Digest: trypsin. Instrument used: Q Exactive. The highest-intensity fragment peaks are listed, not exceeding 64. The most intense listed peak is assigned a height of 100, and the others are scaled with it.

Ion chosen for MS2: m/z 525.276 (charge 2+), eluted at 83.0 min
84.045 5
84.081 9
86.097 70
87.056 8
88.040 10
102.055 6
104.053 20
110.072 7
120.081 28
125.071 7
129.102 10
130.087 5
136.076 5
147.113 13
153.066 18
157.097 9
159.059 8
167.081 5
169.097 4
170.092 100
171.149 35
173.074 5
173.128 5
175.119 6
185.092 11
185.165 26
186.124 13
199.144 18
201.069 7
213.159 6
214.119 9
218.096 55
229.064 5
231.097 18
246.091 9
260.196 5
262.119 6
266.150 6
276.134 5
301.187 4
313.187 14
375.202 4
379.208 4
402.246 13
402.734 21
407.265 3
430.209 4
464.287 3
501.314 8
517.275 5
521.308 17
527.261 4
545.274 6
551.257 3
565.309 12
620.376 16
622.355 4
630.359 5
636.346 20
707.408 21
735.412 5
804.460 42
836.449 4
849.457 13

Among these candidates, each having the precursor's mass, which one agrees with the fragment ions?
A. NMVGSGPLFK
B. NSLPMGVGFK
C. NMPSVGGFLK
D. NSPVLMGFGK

C, which is NMPSVGGFLK.

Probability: 0.99
Peaks accounted for: 84.081 imm K-NH3, 86.097 imm L/I, 87.056 a1, 104.053 imm M, 120.081 imm F, 129.102 y1-H2O, 130.087 y1-NH3, 147.113 y1, 157.097 int. VG, 167.081 int. PS-H2O, 185.092 int. PS, 214.119 int. VGG, 218.096 a2, 229.064 b2-NH3, 246.091 b2, 260.196 y2, 262.119 int. GGF, 375.202 int. GGFL, 402.734 y8^2+, 407.265 y3, 464.287 y4, 521.308 y5, 545.274 int. PSVGGF, 620.376 y6, 707.408 y7, 804.460 y8
Likely co-fragmented peptide: VVNVASVFGR/2 at m/z 524.30, with 175.119 y1, 199.144 b2, 313.187 b3, 379.208 y3, 565.309 y5, 636.346 y6, 735.412 y7, 849.457 y8